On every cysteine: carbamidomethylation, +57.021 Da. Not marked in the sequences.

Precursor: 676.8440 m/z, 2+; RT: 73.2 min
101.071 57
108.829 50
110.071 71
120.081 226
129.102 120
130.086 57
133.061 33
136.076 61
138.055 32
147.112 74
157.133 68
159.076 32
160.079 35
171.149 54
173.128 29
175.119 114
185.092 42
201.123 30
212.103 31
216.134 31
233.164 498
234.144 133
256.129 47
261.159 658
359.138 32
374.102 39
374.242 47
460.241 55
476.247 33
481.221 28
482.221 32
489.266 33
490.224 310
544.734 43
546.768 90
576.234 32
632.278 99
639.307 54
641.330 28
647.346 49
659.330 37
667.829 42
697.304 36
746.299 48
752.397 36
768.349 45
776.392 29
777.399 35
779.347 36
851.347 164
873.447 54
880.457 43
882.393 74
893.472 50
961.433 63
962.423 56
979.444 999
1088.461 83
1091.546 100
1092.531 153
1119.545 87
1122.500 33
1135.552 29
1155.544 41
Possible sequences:
1. FLIPNASQPESK plus a sodium ion in place of a proton (+21.982 Da), site not determined [90%]
Neutral mass: 1351.673 Da
Fragment annotation: 979.444 is y9; 261.159 is b2; 233.164 is a2; 490.224 is y9(2+); 120.081 is immonium F; 1092.531 is y10; 234.144 is y2; 129.102 is y1-H2O; 1091.546 is a10; 546.768 is y10(2+); 1119.545 is b10; 882.393 is y8; 147.112 is y1; 961.433 is y9-H2O; 130.086 is y1-NH3; 101.071 is immonium Q; 962.423 is y9-NH3; 374.242 is b3; 768.349 is y7; 697.304 is y6; 159.076 is internal AS; 482.221 is y4; 216.134 is y2-H2O; 212.103 is internal PN; 481.221 is y9-H2O(2+)

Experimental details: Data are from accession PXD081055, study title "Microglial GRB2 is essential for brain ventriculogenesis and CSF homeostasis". The sample originates from Mus musculus. Conditions of this sample: material: whole brain; genotype: wild type (Grb2 fl/fl control). Digested with trypsin. Spectra from Q Exactive Plus, fragmentation method HCD.